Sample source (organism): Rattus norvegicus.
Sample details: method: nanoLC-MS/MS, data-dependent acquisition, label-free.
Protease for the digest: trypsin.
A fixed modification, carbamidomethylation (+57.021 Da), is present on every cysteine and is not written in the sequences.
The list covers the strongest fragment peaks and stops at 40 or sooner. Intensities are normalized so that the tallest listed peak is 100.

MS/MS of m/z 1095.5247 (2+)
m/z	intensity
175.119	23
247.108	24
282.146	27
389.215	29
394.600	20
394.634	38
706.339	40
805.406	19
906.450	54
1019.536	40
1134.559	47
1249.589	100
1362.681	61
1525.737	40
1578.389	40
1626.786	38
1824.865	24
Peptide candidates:
#1 YTTPTTYIDDITVTTDVDR, 0.99
Mods: none
Calculated monoisotopic mass: 2189.0376 Da
Cleavages seen: 11 of 18
Species: Rattus norvegicus
Measured neutral mass: 2189.035 Da
Peptide ends: one end was not made by the enzyme
Order taken from the database: Y1-T5, T14-D16, V17-D18
Fragment matches:
175.119	23	y(1)
247.108	24	b(2)-H2O
282.146	27	unknown
389.215	29	y(3)
394.600	20	unknown
394.634	38	unknown
706.339	40	y(6)
805.406	19	y(7)
906.450	54	y(8)
1019.536	40	y(9)
1134.559	47	y(10)
1249.589	100	y(11)
1362.681	61	y(12)
1525.737	40	y(13)
1578.389	40	unknown
1626.786	38	y(14)
1824.865	24	unknown